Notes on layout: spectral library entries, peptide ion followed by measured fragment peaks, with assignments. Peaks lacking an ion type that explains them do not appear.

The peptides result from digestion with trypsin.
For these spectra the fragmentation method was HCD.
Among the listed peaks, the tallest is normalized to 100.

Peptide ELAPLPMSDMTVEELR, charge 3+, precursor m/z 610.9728
175.1195 | 60% y1
215.1394 | 57% a2
243.1347 | 31% b2
288.2029 | 30% y2
314.1718 | 100% b3
431.1590 | 37% internal-PMSD
546.2916 | 49% y4
645.3668 | 41% y5
746.4058 | 63% y6
877.4539 | 20% y7
1079.5128 | 16% y9
Estimated probability: 99%